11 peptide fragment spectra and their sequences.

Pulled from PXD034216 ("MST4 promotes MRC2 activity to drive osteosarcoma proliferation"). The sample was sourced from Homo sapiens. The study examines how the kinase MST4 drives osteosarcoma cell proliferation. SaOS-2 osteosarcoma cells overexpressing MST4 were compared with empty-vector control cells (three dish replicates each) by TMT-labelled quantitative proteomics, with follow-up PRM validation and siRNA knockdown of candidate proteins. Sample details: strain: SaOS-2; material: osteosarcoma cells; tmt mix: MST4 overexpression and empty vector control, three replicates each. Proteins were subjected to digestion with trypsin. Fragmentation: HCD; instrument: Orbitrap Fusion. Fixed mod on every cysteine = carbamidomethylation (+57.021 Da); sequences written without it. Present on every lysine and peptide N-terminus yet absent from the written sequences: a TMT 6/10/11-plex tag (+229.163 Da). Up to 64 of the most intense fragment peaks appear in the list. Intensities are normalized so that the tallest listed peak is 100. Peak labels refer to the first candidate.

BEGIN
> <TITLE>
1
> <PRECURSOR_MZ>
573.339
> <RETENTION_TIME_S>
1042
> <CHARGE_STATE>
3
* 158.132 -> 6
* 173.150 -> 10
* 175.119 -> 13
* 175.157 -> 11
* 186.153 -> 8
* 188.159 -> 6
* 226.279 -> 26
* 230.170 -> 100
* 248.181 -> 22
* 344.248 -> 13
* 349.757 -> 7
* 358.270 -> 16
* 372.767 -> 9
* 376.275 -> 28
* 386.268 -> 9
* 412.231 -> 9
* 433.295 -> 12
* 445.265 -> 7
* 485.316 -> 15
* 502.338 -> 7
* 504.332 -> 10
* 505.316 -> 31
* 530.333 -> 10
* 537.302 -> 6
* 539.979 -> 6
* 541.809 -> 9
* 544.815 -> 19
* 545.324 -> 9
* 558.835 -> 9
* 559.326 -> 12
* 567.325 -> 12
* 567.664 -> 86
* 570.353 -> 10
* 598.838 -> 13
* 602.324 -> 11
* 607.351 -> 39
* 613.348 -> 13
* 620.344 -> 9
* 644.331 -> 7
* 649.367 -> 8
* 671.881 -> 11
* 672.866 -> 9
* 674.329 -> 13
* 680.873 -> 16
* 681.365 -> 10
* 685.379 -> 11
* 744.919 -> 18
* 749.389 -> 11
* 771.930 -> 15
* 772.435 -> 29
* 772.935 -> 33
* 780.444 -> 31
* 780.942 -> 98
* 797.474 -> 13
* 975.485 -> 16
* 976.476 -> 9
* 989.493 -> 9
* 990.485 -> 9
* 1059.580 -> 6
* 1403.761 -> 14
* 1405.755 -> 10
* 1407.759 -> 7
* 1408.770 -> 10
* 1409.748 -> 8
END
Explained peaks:
376.275 y1
505.316 y2
620.344 y3
749.389 y4
975.485 y6
386.268 b1
485.316 b4^2+
607.351 b6^2+
671.881 b7^2+
598.838 b6-NH3^2+
567.664 p-NH3^3+
230.170 whole tag
Assignment: RKPEEDEK (secure)

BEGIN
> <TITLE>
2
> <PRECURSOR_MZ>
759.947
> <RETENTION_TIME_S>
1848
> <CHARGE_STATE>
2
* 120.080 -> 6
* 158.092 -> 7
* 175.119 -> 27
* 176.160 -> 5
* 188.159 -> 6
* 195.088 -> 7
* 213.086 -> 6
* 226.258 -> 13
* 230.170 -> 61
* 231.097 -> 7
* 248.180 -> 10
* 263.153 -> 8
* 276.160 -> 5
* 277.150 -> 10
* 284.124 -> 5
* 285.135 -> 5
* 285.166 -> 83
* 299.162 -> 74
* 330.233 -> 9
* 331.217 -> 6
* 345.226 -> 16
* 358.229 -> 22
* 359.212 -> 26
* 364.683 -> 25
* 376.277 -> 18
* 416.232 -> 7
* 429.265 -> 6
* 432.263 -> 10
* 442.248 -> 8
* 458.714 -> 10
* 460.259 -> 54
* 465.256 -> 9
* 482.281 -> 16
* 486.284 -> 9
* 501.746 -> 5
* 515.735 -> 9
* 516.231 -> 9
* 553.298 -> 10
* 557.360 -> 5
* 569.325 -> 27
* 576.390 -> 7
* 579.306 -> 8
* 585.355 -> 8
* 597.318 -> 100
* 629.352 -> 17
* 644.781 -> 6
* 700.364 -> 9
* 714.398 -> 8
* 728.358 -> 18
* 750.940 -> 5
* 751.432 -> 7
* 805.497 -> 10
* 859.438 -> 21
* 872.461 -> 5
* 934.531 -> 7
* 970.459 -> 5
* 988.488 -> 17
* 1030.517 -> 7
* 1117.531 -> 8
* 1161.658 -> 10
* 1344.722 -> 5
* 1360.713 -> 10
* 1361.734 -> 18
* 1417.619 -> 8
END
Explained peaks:
376.277 y1
576.390 y3
805.497 y6
934.531 y7
1161.658 y10
358.229 b1
429.265 b2
486.284 b3
585.355 b4
714.398 b5
872.461 b7
1030.517 b9
330.233 a1
557.360 a4
750.940 p-H2O^2+
751.432 p-NH3^2+
230.170 whole tag
Assignment: QAGVEGTASLK (probable)

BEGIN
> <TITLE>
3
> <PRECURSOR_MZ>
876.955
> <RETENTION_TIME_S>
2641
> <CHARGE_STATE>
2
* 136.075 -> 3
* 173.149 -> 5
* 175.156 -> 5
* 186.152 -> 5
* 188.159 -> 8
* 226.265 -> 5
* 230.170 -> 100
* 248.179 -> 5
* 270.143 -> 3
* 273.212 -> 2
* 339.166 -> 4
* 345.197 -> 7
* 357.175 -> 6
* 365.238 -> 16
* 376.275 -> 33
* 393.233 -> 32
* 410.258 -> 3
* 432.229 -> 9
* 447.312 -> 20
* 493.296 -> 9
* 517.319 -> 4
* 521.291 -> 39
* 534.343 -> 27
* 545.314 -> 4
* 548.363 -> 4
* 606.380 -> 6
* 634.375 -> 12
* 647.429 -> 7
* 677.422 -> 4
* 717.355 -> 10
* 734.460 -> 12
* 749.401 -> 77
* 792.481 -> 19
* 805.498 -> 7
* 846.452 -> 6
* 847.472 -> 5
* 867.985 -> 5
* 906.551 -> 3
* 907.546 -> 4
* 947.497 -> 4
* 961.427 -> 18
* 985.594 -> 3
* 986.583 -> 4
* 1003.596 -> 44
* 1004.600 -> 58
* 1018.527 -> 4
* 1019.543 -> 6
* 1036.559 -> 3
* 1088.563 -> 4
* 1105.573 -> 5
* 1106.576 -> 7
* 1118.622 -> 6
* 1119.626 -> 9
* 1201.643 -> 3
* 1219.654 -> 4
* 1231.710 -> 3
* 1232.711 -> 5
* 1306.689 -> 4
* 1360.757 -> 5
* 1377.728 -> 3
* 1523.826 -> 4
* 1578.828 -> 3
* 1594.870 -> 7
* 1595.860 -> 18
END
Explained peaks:
376.275 y1
447.312 y2
548.363 y3
792.481 y5
1036.559 y7
345.197 b1
432.229 b2
545.314 b3
717.355 b5
961.427 b7
677.422 y4-H2O
1018.527 y7-H2O
517.319 a3
230.170 whole tag
Assignment: DSIGDEDPFTAK (secure)

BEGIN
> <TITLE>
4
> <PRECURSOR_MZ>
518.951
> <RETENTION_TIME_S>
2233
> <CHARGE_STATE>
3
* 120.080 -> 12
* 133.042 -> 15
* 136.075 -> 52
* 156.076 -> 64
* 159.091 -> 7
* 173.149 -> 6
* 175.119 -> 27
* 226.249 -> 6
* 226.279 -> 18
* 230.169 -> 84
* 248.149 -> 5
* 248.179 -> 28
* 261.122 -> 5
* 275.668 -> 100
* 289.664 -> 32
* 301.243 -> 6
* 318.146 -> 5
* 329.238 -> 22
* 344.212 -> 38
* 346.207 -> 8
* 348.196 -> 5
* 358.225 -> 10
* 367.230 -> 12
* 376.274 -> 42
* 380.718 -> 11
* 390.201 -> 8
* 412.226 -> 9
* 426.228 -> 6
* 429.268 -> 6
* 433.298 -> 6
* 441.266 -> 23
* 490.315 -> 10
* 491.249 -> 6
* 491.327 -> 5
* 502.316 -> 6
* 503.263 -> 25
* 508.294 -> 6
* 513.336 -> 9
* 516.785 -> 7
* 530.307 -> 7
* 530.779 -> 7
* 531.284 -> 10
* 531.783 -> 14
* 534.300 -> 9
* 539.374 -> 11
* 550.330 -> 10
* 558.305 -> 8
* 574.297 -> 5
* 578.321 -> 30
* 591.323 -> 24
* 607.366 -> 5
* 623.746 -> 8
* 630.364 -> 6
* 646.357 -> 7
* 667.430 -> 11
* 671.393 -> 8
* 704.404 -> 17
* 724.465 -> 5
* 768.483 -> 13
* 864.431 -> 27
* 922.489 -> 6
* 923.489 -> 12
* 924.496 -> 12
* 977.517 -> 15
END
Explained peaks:
175.119 y1
534.300 y4
591.323 y5
704.404 y6
864.431 y7
977.517 y8
344.212 b1
441.266 b2
578.321 b3
289.664 b3^2+
346.207 b4^2+
426.228 b5^2+
574.297 y5-NH3
550.330 a3
318.146 int. GPY
133.042 immonium C(cam)
136.075 immonium Y
230.169 whole tag
Assignment: NPHLCLGPYVR (secure)

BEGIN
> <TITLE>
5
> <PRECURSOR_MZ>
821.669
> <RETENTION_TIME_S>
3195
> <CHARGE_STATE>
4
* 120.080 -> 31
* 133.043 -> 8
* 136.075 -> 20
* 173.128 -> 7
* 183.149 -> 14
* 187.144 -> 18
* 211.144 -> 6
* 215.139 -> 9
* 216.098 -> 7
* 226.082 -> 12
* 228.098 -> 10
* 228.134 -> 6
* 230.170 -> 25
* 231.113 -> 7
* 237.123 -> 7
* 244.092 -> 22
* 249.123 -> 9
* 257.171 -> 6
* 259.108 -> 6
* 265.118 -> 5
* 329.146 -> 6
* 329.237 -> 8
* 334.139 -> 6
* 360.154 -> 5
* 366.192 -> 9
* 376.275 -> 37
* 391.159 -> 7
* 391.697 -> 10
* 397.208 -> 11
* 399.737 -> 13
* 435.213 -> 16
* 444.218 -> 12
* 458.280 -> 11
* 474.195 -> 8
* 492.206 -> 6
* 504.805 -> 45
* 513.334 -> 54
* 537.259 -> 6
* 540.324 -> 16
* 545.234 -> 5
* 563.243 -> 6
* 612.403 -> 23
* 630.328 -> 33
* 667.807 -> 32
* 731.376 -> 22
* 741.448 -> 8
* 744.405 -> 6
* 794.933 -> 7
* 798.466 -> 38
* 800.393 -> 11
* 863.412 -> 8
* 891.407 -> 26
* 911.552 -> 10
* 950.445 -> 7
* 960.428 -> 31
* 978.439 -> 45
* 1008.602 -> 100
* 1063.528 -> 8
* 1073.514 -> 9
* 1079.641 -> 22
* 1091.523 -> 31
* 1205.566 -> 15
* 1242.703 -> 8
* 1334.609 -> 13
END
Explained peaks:
376.275 y1
513.334 y2
257.171 y2^2+
612.403 y3
741.448 y4
798.466 y5
399.737 y5^2+
911.552 y6
1008.602 y7
504.805 y7^2+
1079.641 y8
540.324 y8^2+
1242.703 y9
744.405 y12^2+
794.933 y13^2+
329.237 b1
458.280 b2
630.328 b4
731.376 b5
891.407 b6
978.439 b7
1091.523 b8
1205.566 b9
1334.609 b10
960.428 b7-H2O
1073.514 b8-H2O
863.412 a6
950.445 a7
1063.528 a8
183.149 int. PI-CO
187.144 int. TI-CO
211.144 int. PI
215.139 int. TI
216.098 int. NE-CO
226.082 int. NE-H2O
228.134 int. LN
231.113 int. FT-H2O
237.123 int. TY-CO
244.092 int. NE
249.123 int. FT
265.118 int. TY
391.159 int. NEF
397.208 int. PIGE
492.206 int. NEFT
120.080 immonium F
133.043 immonium C(cam)
136.075 immonium Y
230.170 whole tag
Assignment: VEGDTCSLNEFTITGSTYAPIGEVHK (secure)

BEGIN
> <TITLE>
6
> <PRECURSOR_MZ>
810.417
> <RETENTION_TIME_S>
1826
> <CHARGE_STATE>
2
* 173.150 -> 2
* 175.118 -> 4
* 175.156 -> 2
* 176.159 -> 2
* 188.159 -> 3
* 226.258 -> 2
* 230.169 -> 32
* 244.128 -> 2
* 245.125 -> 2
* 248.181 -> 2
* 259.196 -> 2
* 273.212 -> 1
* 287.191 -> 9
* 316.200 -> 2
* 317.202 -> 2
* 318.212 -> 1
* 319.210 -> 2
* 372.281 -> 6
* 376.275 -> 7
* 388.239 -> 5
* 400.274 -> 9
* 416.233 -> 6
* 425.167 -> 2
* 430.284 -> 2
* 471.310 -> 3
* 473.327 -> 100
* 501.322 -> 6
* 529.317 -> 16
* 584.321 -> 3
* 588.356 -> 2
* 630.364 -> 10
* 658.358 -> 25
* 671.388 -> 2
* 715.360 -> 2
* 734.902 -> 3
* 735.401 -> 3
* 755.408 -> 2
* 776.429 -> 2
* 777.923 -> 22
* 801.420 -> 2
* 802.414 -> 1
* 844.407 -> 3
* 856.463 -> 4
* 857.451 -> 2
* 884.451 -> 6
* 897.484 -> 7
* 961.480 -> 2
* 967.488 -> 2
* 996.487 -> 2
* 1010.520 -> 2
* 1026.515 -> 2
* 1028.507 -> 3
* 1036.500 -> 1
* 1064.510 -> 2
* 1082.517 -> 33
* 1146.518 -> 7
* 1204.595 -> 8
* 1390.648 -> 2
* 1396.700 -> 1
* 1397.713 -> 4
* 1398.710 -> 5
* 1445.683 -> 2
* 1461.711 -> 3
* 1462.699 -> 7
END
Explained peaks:
175.118 y1
776.429 y7
1036.500 y9
1204.595 y11
287.191 b1
416.233 b2
584.321 b4
715.360 b5
844.407 b6
1146.518 b9
245.125 y2-NH3
671.388 y6-H2O
259.196 a1
388.239 a2
801.420 p-H2O^2+
230.169 whole tag
Assignment: GEPAMESSQIVSR (probable)
Likely co-fragmented peptide: GLEEPEM(+15.99)DPK [z=2] - y1 376.275, b2 400.274, y2 473.327, b3 529.317, y3 588.356, b4 658.358, b5 755.408, b6 884.451, y6 961.480

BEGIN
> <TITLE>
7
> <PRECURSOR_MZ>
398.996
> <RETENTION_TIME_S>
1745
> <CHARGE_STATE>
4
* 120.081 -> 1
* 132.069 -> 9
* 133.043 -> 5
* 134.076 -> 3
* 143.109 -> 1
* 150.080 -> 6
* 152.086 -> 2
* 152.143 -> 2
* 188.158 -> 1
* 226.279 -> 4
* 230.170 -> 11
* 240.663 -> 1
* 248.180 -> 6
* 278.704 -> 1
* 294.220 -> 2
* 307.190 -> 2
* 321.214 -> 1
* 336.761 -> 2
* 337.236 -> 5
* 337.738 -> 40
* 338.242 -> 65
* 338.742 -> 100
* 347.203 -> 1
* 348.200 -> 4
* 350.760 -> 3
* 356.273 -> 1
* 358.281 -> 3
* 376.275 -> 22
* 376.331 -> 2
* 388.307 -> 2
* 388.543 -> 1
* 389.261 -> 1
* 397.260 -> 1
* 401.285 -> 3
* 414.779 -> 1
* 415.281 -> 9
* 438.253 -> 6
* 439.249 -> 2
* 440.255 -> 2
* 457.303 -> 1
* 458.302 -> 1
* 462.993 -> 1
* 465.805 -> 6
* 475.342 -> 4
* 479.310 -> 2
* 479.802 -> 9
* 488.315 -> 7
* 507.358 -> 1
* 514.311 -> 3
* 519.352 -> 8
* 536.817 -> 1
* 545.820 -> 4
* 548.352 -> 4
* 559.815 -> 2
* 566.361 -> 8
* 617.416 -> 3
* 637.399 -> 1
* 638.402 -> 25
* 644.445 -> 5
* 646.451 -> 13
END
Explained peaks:
376.275 y1
475.342 y2
294.220 b1^2+
350.760 b2^2+
415.281 b3^2+
479.802 b4^2+
559.815 b5^2+
133.043 immonium C(cam)
230.170 whole tag
Assignment: KIEECVK (probable)

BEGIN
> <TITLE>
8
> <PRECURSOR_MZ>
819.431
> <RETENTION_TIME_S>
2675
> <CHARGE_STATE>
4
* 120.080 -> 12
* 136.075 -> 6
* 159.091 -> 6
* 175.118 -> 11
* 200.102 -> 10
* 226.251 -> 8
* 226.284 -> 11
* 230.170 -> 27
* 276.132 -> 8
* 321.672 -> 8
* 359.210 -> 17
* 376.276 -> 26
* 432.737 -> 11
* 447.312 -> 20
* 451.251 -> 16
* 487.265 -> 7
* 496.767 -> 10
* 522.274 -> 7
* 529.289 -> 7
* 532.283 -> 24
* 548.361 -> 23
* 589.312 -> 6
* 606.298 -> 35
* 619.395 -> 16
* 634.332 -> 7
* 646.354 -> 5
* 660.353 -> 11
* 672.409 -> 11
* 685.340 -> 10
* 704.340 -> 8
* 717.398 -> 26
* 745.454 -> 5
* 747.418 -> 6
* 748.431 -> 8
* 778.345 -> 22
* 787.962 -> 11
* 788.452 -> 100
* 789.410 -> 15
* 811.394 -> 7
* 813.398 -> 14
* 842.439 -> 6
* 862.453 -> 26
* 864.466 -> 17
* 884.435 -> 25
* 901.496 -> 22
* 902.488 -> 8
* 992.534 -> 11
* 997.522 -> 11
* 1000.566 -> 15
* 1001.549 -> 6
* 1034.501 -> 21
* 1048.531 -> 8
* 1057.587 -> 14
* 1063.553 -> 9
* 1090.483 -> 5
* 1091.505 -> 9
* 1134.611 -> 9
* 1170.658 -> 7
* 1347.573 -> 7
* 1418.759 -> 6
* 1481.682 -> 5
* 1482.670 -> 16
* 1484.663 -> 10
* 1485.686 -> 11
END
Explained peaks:
376.276 y1
447.312 y2
548.361 y3
619.395 y4
748.431 y5
1048.531 y8
589.312 b4
660.353 b5
901.496 b7
1000.566 b8
1057.587 b9
1170.658 b10
487.265 y7-H2O^2+
230.170 whole tag
Assignment: NTGSAQLVGLAQENAAVSNTAGQDEATAK (probable)

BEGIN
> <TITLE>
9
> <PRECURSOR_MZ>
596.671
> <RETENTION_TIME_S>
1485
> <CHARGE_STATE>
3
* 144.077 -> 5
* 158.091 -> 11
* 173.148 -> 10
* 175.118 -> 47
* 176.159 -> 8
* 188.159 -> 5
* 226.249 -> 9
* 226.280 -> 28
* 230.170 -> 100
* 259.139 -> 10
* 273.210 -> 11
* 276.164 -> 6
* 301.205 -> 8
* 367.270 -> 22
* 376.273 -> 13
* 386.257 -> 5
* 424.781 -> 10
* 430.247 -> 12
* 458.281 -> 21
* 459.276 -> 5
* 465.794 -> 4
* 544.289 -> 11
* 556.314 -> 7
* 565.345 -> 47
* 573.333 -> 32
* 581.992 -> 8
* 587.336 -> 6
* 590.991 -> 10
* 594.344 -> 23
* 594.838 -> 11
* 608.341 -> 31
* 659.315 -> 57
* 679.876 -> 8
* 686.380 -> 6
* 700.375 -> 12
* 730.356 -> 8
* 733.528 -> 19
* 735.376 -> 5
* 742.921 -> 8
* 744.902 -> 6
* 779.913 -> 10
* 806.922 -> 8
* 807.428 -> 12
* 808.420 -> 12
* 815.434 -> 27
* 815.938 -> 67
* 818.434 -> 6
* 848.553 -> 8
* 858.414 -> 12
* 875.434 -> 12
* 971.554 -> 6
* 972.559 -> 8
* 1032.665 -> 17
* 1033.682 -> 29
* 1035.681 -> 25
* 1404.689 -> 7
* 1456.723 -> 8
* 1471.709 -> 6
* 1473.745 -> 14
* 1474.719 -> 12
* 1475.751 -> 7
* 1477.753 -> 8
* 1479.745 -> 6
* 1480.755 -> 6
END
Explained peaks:
175.118 y1
276.164 y2
573.333 y5
465.794 y6^2+
565.345 y8^2+
679.876 y10^2+
301.205 b1
430.247 b2
544.289 b3
659.315 b4
730.356 b5
858.414 b6
608.341 b7^2+
700.375 b9^2+
158.091 y1-NH3
259.139 y2-NH3
556.314 y5-NH3
273.210 a1
590.991 p-NH3^3+
230.170 whole tag
Assignment: AENDAQKPSLTR (secure)

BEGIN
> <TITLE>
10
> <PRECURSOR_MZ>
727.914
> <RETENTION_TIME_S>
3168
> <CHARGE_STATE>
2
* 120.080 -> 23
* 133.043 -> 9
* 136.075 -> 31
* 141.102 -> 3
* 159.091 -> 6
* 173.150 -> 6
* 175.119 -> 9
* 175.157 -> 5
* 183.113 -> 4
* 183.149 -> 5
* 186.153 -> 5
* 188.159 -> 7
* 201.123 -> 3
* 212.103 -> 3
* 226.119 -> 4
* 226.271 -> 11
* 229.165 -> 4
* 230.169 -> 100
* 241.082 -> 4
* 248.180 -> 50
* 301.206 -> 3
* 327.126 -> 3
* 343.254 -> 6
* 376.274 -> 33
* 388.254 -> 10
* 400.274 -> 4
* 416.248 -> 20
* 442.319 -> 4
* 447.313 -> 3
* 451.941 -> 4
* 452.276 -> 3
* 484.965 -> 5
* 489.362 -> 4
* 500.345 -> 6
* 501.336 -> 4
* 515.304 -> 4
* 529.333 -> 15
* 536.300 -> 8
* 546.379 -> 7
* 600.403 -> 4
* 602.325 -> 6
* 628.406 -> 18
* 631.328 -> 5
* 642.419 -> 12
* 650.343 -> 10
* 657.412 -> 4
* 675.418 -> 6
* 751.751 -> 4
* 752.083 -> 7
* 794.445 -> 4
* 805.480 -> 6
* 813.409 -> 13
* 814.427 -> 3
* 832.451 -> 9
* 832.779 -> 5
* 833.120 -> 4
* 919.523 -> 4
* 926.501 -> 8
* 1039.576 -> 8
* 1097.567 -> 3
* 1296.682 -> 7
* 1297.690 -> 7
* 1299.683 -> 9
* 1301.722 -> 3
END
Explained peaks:
376.274 y1
536.300 y2
650.343 y3
813.409 y4
926.501 y5
1039.576 y6
416.248 b1
529.333 b2
642.419 b3
805.480 b4
919.523 b5
388.254 a1
501.336 a2
133.043 immonium C(cam)
136.075 immonium Y
159.091 immonium W
230.169 whole tag
Assignment: WLLYNCK (secure)

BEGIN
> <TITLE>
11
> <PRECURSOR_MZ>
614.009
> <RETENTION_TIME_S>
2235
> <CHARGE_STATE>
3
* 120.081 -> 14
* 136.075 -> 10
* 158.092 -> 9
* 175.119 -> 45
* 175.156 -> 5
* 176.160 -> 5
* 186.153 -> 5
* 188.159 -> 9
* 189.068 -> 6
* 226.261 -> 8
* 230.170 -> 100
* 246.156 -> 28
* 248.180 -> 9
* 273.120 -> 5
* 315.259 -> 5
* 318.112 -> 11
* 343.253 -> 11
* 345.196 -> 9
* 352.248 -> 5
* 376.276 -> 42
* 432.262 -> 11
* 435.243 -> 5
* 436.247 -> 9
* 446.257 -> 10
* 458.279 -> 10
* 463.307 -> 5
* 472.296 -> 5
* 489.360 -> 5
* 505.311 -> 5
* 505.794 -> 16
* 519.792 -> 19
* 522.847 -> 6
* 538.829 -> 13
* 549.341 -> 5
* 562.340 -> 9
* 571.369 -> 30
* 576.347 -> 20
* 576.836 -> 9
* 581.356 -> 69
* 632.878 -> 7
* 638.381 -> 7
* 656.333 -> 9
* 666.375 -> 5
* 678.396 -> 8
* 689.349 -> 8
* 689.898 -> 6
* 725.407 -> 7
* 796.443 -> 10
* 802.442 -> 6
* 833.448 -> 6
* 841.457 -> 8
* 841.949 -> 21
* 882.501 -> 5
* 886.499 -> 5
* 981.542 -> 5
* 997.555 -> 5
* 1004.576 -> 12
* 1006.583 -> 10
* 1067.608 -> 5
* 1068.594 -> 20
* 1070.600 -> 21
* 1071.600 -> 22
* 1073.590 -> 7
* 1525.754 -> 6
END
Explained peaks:
175.119 y1
689.349 y6
802.442 y7
446.257 b4^2+
519.792 b5^2+
632.878 b7^2+
689.898 b8^2+
833.448 b11^2+
158.092 y1-NH3
273.120 y2-NH3
120.081 immonium F
230.170 whole tag
Assignment: KGSCFLINTADR (secure)